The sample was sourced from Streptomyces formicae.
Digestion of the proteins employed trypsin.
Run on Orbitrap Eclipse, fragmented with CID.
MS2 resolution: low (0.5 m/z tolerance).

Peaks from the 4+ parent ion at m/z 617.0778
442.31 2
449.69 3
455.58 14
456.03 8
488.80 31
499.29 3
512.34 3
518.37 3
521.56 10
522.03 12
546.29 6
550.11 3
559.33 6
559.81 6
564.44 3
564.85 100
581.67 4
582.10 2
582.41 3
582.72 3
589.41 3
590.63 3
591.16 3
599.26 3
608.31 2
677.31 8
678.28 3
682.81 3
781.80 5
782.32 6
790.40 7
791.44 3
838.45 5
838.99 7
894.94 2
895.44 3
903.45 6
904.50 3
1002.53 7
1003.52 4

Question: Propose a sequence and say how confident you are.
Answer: [+304.2071]-HGGGGLDSIEHVVILMQENR (confidence 0.99)

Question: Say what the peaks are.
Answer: [(488.80, "b12+++"), (455.58, "b11+++"), (522.03, "b13+++"), (677.31, "y5"), (1002.53, "y8"), (790.40, "y6"), (546.29, "y4"), (903.45, "y7"), (838.45, "b14++"), (678.28, "y5 13C"), (904.50, "y7 13C"), (791.44, "y6 13C"), (682.81, "b11++"), (499.29, "b2"), (442.31, "b1")]

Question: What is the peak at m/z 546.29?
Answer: The ion y4 gives the peak at m/z 546.29; it corresponds to the last 4 residues (QENR), charge 1+.

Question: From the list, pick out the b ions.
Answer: b1, b2, b11, b12, b13 and b14.

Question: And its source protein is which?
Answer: phospholipase C (KY5_5660, A0A291QGJ5), residues 44 to 63.

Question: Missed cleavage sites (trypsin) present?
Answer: The peptide contains none.